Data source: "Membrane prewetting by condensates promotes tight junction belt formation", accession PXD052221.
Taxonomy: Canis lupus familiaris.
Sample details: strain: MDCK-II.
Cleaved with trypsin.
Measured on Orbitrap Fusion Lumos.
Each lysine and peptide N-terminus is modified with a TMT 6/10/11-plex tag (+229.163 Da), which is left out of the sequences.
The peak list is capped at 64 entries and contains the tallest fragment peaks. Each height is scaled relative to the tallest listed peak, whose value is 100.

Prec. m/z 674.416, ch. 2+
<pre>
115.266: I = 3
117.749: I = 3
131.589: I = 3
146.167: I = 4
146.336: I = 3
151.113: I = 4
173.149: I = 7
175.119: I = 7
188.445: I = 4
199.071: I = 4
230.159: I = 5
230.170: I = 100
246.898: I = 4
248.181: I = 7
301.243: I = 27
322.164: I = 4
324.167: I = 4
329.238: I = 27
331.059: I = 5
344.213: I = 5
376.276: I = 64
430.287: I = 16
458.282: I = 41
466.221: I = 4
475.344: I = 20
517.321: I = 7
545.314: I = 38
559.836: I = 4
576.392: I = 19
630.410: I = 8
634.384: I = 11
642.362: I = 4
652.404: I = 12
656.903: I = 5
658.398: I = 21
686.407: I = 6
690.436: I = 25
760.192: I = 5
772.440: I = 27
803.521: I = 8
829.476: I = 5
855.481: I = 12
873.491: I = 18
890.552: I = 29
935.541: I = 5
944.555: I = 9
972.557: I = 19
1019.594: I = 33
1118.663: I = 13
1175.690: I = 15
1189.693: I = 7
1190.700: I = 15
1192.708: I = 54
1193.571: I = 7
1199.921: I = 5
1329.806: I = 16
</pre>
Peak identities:
376.276: y_1 +K
475.344: y_2 +V
576.392: y_3 +T
690.436: y_4 +N
803.521: y_5 +I
890.552: y_6 +S
1019.594: y_7 +E
329.238: b_1 +V
458.282: b_2 +E
545.314: b_3 +S
658.398: b_4 +I
772.440: b_5 +N
873.491: b_6 +T
972.557: b_7 +V
855.481: b_6-H2O
301.243: a_1
430.287: a_2
517.321: a_3
230.170: whole tag
Peptide call: VESINTVK [very high, 99%]
Elemental formula: C54[13C]8H108N12[15N]2O18
Intensity explained: 66%
Bonds covered: 7 of 7
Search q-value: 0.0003
Precursor neutral mass: 1346.817 Da
Order not fixed by the main ion series: none